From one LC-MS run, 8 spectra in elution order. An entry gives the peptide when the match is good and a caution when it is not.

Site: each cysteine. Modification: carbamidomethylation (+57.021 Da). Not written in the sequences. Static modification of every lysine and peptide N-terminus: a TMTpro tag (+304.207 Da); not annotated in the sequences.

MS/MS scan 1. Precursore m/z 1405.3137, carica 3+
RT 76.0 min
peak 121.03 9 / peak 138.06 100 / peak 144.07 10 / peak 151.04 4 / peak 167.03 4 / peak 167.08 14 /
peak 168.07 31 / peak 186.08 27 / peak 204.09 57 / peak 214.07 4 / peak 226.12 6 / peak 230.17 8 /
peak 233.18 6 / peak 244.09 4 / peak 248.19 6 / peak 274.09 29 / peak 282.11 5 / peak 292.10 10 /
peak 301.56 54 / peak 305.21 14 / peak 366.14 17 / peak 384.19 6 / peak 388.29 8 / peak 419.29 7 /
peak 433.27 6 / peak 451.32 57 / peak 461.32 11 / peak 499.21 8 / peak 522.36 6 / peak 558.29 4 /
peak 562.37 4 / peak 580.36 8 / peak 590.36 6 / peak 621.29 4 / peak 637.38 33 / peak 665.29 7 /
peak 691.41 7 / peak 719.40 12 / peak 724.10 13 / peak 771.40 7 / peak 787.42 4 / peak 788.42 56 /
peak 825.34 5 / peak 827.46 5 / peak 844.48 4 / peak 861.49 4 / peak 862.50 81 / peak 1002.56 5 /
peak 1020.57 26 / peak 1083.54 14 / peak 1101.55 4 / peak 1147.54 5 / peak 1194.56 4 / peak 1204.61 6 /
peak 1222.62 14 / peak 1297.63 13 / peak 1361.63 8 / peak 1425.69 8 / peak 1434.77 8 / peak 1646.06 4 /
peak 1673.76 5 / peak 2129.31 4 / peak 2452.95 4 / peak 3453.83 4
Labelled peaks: y1+ = 451.32, y2+ = 580.36, y3+ = 637.38, y5+ = 862.50, y7+ = 1020.57, y9+ = 1222.62, y11+ = 1434.77, b1+ = 461.32, b2+ = 590.36, b3+ = 719.40, y5-H2O+ = 844.48, y7-H2O+ = 1002.56, y9-H2O+ = 1204.61, b4-H3PO4+ = 788.42, b7-H3PO4+ = 1147.54, b9-H3PO4+ = 1361.63, a2+ = 562.37, a3+ = 691.41, int. GTPQ = 384.19, tag ion = 305.21
Peptide call: REES(+79.97)PM(+15.99)DVDQPSPS(+79.97)AQDTQSIVISDGTPQGEK as its M+1 isotope
Reliability: 25%
Next best: REES(+79.97)PM(+15.99)DVDQPSPSAQDTQS(+79.97)IVISDGTPQGEK as its M+1 isotope (20%); REES(+79.97)PM(+15.99)DVDQPSPSAQDT(+79.97)QSIVISDGTPQGEK as its M+1 isotope (20%); REES(+79.97)PM(+15.99)DVDQPS(+79.97)PSAQDTQSIVISDGTPQGEK as its M+1 isotope (20%)
The peaks do not settle the modification site.
Observed mass: 4212.919 Da (M+1 peak)

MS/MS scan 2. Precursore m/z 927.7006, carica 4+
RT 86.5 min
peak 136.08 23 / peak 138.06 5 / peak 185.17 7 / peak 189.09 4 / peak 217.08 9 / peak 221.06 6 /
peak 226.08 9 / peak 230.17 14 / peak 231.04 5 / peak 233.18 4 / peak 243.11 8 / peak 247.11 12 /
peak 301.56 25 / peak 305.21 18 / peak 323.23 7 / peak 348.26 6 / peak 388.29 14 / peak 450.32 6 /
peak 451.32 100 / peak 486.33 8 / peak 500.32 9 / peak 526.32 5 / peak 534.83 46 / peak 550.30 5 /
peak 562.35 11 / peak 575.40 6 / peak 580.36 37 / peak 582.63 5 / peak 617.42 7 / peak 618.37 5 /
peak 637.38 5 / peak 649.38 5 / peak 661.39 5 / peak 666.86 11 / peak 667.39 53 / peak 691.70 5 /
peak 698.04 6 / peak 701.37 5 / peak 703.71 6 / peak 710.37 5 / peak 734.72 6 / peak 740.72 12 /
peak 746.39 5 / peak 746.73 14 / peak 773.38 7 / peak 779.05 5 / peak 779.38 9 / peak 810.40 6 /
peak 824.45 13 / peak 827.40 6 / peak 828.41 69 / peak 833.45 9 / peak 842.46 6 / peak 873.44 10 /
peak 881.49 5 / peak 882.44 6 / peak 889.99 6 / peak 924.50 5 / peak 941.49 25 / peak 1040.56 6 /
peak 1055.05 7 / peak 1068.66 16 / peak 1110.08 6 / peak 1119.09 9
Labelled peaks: y1+ = 451.32, y2+ = 580.36, y3+ = 667.39, y9++ = 701.37, b2+ = 617.42, b6++ = 500.32, y2-H2O+ = 562.35, y3-H2O+ = 649.38, y4-NH3+ = 810.40, b7-H3PO4+ = 1068.66, b7-H3PO4++ = 534.83, b9-H3PO4++ = 666.86, b10-H3PO4++ = 710.37, b13-H3PO4++ = 882.44, int. SE-CO = 189.09, int. SE = 217.08, int. NQ = 243.11, imm Y = 136.08, tag ion = 305.21
Peptide call: RRPVSVS(+79.97)PS(+79.97)SSQEISENQYAVICSEK as its M+2 isotope
Reliability: 55%
Next best: RRPVSVS(+79.97)PSS(+79.97)SQEISEN(+0.98)QYAVICSEK as its M+1 isotope (15%); RRPVSVS(+79.97)PSS(+79.97)SQEISENQYAVICSEK as its M+2 isotope (10%)
Observed mass: 3706.773 Da (M+2 peak)

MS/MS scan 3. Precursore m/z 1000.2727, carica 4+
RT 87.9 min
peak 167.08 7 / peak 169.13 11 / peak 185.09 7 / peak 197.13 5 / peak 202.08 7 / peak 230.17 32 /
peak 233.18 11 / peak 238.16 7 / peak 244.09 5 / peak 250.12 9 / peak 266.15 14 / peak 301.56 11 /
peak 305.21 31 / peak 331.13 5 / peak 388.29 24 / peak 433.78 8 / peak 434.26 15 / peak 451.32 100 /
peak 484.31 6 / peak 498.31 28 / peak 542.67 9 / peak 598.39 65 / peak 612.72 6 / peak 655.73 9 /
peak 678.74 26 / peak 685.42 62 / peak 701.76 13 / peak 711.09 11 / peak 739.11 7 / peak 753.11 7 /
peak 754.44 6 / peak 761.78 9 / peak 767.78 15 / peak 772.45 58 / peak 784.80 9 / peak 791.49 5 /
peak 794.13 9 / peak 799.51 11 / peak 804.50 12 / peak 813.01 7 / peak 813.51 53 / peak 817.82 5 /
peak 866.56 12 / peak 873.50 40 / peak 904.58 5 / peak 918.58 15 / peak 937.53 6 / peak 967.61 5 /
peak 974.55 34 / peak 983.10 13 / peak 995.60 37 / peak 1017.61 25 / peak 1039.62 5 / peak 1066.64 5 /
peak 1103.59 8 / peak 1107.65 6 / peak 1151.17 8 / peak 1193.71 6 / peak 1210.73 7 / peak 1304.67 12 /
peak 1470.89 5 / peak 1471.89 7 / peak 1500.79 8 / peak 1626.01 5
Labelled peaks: y1+ = 451.32, y2+ = 598.39, y3+ = 685.42, y4+ = 772.45, y5+ = 873.50, y6+ = 974.55, y7+ = 1103.59, y9+ = 1304.67, y11+ = 1500.79, b1+ = 434.26, b2+ = 866.56, b2++ = 433.78, b3+ = 995.60, b3++ = 498.31, b5+ = 1193.71, b6+ = 1626.01, b6++ = 813.51, b6+++ = 542.67, b8++ = 918.58, b8+++ = 612.72, b9++ = 983.10, b9+++ = 655.73, y4-H2O+ = 754.44, b6-H2O++ = 804.50, b10-H3PO4++ = 1017.61, a3+ = 967.61, int. PV-CO = 169.13, int. PV = 197.13, int. SN = 202.08, int. NE = 244.09, int. SNE = 331.13, tag ion = 305.21
Peptide call: EKEPTKPLES(+79.97)PTS(+79.97)PVSNETTSSFK as its M+1 isotope
Reliability: 85%
Next best: EKEPTKPLES(+79.97)PT(+79.97)SPVSNETTSSFK as its M+1 isotope (10%)
The peaks do not settle the modification site.
Explained intensity: 69%; Observed mass: 3997.062 Da (M+1 peak); Order taken from the database: P4-T5, P7-L8, S10-S13, P14-V15, S16-N17

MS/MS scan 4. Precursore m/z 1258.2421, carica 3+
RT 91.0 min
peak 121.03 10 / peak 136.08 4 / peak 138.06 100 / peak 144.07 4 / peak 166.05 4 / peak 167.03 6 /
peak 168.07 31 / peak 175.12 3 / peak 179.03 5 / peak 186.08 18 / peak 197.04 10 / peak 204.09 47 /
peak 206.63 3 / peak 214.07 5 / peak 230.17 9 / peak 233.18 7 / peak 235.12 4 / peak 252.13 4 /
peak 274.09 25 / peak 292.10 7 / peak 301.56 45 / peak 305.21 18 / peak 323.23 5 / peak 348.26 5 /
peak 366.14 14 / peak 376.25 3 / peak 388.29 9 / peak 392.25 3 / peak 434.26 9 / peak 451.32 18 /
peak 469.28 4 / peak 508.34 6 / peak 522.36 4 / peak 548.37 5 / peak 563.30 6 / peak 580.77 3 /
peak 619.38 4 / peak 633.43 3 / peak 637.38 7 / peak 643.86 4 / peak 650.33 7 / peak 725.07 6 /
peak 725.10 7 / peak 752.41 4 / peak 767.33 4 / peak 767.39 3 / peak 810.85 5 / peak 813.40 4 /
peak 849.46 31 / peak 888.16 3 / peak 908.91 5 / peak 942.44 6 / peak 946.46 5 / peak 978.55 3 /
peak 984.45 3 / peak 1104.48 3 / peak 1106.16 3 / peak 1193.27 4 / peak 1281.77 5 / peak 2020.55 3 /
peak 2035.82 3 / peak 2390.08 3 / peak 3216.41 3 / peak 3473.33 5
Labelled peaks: y1+ = 451.32, y2+ = 508.34, y3+ = 637.38, y4+ = 752.41, y5+ = 849.46, y6+ = 1281.77, y12++ = 978.55, b1+ = 434.26, b2+ = 563.30, b3+ = 650.33, b4+ = 813.40, b5+ = 942.44, y3-H2O+ = 619.38, imm Y = 136.08, tag ion = 305.21
Peptide call: EESYES(+79.97)SGEHES(+79.97)LTMESLKPDEGK as its M+2 isotope
Reliability: 30%
Next best: EESYES(+79.97)S(+79.97)GEHESLTMESLKPDEGK as its M+2 isotope (25%); EESYESS(+79.97)GEHES(+79.97)LTMESLKPDEGK as its M+2 isotope (20%); EESYES(+79.97)SGEHESLTMES(+79.97)LKPDEGK as its M+2 isotope (5%)
The peaks do not settle the modification site.
Observed mass: 3771.704 Da (M+2 peak)

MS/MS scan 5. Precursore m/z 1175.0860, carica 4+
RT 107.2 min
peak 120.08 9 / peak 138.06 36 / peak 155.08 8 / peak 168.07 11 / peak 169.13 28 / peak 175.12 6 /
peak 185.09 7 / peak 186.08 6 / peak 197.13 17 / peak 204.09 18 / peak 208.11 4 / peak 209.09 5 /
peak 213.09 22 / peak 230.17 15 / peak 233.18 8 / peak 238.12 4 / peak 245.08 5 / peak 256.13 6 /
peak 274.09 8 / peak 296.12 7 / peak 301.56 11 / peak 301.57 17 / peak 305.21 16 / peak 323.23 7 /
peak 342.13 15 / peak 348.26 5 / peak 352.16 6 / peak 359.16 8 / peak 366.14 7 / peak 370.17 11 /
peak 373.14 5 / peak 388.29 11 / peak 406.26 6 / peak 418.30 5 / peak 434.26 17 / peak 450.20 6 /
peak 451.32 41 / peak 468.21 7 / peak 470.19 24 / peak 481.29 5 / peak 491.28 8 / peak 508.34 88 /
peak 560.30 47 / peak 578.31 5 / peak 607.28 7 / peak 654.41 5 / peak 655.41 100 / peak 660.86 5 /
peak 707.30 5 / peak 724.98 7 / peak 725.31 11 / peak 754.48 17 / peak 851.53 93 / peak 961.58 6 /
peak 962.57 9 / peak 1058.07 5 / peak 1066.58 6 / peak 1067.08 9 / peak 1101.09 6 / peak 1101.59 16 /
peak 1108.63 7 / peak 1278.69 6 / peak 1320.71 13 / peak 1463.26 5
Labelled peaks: y1+ = 451.32, y2+ = 508.34, y3+ = 655.41, y4+ = 754.48, y5+ = 851.53, y7+ = 1108.63, y9+ = 1320.71, y9++ = 660.86, b1+ = 434.26, b2+ = 491.28, y6-NH3+ = 962.57, b3-H3PO4+ = 560.30, b14-H3PO4++ = 1066.58, a1+ = 406.26, int. PG = 155.08, int. PV-CO = 169.13, int. SP = 185.09, int. PV = 197.13, int. PD = 213.09, int. PGT-H2O = 238.12, int. ED = 245.08, int. PGT = 256.13, int. PDE = 342.13, int. PGSQ = 370.17, int. DEQ = 373.14, int. PGTPD = 468.21, int. PDEQ = 470.19, imm F = 120.08, tag ion = 305.21, b14-H3PO4++ iso1 = 1067.08
Peptide call: EGS(+79.97)PLKEESLAREDSPLGS(+79.97)PGSQPGTPDEQPVFGK as its M+2 isotope
Reliability: 15%
Next best: EGS(+79.97)PLKEESLAREDS(+79.97)PLGSPGSQPGTPDEQPVFGK as its M+2 isotope (15%); EGSPLKEES(+79.97)LAREDSPLGS(+79.97)PGSQPGTPDEQPVFGK as its M+2 isotope (15%); EGSPLKEES(+79.97)LAREDS(+79.97)PLGSPGSQPGTPDEQPVFGK as its M+2 isotope (15%)
The peaks do not settle the modification site.
Observed mass: 4696.315 Da (M+2 peak)

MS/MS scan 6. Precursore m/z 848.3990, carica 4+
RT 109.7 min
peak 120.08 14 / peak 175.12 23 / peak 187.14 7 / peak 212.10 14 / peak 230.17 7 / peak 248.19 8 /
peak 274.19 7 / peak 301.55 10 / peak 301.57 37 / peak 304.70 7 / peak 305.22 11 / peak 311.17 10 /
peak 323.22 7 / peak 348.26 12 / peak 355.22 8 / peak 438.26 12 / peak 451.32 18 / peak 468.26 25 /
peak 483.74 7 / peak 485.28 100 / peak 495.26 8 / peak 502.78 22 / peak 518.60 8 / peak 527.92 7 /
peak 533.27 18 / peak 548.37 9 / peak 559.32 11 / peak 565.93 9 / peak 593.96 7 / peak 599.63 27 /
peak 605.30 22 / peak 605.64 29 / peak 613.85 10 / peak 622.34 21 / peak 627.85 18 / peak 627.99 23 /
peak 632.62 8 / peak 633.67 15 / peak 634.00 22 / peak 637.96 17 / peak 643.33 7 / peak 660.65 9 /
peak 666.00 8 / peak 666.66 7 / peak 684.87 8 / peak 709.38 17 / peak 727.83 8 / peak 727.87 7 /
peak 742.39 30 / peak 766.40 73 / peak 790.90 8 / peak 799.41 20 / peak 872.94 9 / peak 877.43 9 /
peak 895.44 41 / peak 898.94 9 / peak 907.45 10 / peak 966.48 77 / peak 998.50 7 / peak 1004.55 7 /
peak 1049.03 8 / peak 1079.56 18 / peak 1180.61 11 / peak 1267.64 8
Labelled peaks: y1+ = 175.12, y2+ = 274.19, y4+ = 485.28, y5+ = 622.34, y6+ = 709.38, y7+ = 766.40, y8+ = 895.44, y9+ = 966.48, y9++ = 483.74, y10+ = 1079.56, y11+ = 1180.61, y12+ = 1267.64, b2++ = 304.70, b3++ = 355.22, b10+++ = 527.92, b11+++ = 565.93, y4-NH3+ = 468.26, y8-H2O+ = 877.43, b5-H3PO4++ = 438.26, b6-H3PO4+ = 1004.55, b6-H3PO4++ = 502.78, b7-H3PO4++ = 559.32, b8-H3PO4++ = 627.85, b9-H3PO4++ = 684.87, b10-H3PO4++ = 742.39, b11-H3PO4++ = 799.41, b12-H3PO4++ = 872.94, int. PN = 212.10, int. PNV = 311.17, imm F = 120.08, tag ion = 305.22
Peptide call: FRTPS(+79.97)ELHNDNFS(+79.97)LSTIAEGSHPNVR as its M+1 isotope
Reliability: 65%
Next best: FRT(+79.97)PSELHNDNFS(+79.97)LSTIAEGSHPNVR as its M+1 isotope (20%); FRTPS(+79.97)ELHNDNFSLS(+79.97)TIAEGSHPNVR as its M+1 isotope (10%)
The peaks do not settle the modification site.
Observed mass: 3389.567 Da (M+1 peak)

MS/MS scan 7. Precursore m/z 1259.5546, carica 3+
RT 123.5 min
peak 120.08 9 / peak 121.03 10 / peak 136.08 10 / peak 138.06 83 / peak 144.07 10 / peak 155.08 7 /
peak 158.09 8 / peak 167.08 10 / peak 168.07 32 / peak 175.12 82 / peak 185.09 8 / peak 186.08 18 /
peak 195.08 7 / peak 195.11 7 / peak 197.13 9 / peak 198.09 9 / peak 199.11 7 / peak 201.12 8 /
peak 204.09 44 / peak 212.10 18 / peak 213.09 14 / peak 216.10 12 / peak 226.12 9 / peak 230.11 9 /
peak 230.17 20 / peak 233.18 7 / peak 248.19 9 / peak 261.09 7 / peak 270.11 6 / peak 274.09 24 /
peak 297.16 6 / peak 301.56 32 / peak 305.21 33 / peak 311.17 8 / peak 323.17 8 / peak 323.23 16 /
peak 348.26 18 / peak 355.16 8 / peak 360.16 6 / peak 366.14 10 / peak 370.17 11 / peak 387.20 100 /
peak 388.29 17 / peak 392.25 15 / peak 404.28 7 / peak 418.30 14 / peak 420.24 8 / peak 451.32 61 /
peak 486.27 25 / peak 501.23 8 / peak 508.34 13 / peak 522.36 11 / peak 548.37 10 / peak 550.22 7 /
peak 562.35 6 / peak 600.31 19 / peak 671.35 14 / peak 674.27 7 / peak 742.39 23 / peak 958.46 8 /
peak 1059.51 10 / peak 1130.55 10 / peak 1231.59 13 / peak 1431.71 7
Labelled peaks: y1+ = 175.12, y3+ = 387.20, y4+ = 486.27, y5+ = 600.31, y6+ = 671.35, y7+ = 742.39, y9+ = 958.46, y10+ = 1059.51, y11+ = 1130.55, y12+ = 1231.59, y14+ = 1431.71, b1+ = 392.25, b3+ = 674.27, y1-NH3+ = 158.09, y3-NH3+ = 370.17, int. NVP = 311.17, int. MEV = 360.16, tag ion = 305.21
Peptide call: SS(+79.97)DAS(+79.97)SESVQTVSQMEVQSLTATSEAANVPDR as its M+1 isotope
Reliability: 15%
Next best: SS(+79.97)DASS(+79.97)ESVQTVSQMEVQSLTATSEAANVPDR as its M+1 isotope (10%); SS(+79.97)DAS(+79.97)SESVQTVSQMEVQ(+0.98)SLTATSEAANVPDR (10%); SS(+79.97)DAS(+79.97)SESVQTVSQ(+0.98)MEVQSLTATSEAANVPDR (10%)
Observed mass: 3775.642 Da (M+1 peak)

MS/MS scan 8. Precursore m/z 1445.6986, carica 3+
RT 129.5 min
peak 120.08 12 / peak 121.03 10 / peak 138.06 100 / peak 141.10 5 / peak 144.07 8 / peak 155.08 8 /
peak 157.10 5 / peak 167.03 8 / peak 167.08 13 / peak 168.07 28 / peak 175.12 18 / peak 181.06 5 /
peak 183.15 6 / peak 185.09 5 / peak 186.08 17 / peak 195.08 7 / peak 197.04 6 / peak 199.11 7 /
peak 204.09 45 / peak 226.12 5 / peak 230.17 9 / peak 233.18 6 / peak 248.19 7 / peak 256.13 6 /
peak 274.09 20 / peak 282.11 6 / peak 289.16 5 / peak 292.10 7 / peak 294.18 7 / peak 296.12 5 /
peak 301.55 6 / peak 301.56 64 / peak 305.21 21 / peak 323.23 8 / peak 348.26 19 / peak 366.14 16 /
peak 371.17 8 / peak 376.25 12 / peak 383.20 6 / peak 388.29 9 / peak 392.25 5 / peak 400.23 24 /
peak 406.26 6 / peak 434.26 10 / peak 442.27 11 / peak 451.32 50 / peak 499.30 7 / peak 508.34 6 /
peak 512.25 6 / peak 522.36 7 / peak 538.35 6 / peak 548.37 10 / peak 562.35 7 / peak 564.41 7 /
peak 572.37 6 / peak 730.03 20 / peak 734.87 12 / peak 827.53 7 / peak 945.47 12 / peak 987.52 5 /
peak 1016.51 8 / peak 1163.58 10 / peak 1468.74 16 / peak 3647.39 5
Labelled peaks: y1+ = 175.12, y3+ = 400.23, y4+ = 499.30, y9+ = 987.52, y14+ = 1468.74, y14++ = 734.87, b1+ = 442.27, b7+ = 945.47, b8+ = 1016.51, b9+ = 1163.58, y3-NH3+ = 383.20, imm F = 120.08, tag ion = 305.21
Peptide call: HSSSGGQAFPS(+79.97)PGFLVIS(+79.97)PSAFTAAPPEGTSSSNIVPQR as its M+1 isotope
Reliability: 30%
Next best: HSSSGGQAFPSPGFLVIS(+79.97)PS(+79.97)AFTAAPPEGTSSSNIVPQR as its M+1 isotope (10%); HSSSGGQAFPS(+79.97)PGFLVISPS(+79.97)AFTAAPPEGTSSSNIVPQR as its M+1 isotope (5%); HSSSGGQAFPSPGFLVIS(+79.97)PSAFT(+79.97)AAPPEGTSSSNIVPQR as its M+1 isotope (5%)
The peaks do not settle the modification site.
Observed mass: 4334.074 Da (M+1 peak)

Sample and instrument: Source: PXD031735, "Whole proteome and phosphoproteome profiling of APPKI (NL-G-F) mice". Sample species: Mus musculus. Experimental condition: material: brain. Proteolytic enzyme: trypsin. Precursors were fragmented using HCD; instrument: Q Exactive HF.